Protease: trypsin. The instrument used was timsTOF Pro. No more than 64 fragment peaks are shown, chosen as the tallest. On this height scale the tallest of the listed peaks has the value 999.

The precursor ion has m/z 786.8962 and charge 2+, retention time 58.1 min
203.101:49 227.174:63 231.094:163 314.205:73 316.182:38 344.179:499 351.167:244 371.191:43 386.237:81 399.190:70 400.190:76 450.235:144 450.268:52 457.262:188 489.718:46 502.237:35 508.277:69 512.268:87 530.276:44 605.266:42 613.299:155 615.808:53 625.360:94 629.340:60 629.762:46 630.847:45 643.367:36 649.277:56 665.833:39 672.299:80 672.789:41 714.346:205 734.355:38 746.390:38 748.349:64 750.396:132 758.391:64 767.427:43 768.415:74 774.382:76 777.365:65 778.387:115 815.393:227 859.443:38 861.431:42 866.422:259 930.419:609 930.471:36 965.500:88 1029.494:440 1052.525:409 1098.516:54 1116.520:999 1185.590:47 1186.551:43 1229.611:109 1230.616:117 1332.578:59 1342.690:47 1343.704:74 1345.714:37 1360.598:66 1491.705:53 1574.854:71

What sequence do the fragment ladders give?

At charge 2+, a precursor m/z of 786.8962 gives a neutral mass of 1571.778 Da.

y ladder as read from the C-terminus, with water plus a proton (19.018) as the base:
y 351.167: +332.149 = a gap, not read here
y 450.235: +99.068 = V
y 613.299: +163.064 = Y
y 714.346: +101.047 = T
y 815.393: +101.047 = T
y 930.419: +115.026 = D
y 1029.494: +99.075 = V
y 1116.520: +87.026 = S
y 1229.611: +113.091 = L/I
y 1342.690: +113.079 = L/I
Difference between MH+ and the last y ion: 230.10 = possibly E + T, or M + V

The b series is read from the N-terminus and starts from a proton (1.007):
b2 231.094: +230.087 = possibly E + T
b3 344.179: +113.085 = L/I
b4 457.262: +113.083 = L/I
b6 643.367: +186.105 = possibly S + V
b7 758.391: +115.024 = D
b8 859.443: +101.052 = T

What the steps support is [gap 230.087]LLSVDTTYV[gap 332.149]; they leave the rest open. L stands for leucine or isoleucine, which have the same mass.

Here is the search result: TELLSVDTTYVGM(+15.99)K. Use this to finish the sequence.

TE weighs 230.090, for the gap of 230.087.
GM(+15.99)K weighs 332.152, for the gap of 332.149.
Calculated mass 1571.775 Da; observed 1571.778 Da.

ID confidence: very strong, 99%
Ions assigned: 203.10 a2, 227.17 int(LL), 231.09 b2, 314.21 int(LLS), 316.18 a3, 344.18 b3, 351.17 y3, 386.24 y4-CH4SO, 399.19 y7-H2O²⁺, 450.24 y4, 457.26 b4, 613.30 y5, 625.36 b6-H2O, 643.37 b6, 714.35 y6, 758.39 b7, 778.39 precursor-NH3²⁺, 815.39 y7, 859.44 b8, 866.42 y8-CH4SO, 930.42 y8, 1029.49 y9, 1052.53 y10-CH4SO, 1098.52 y10-H2O, 1116.52 y10, 1229.61 y11, 1230.62 y11 M+1, 1342.69 y12, 1343.70 y12 M+1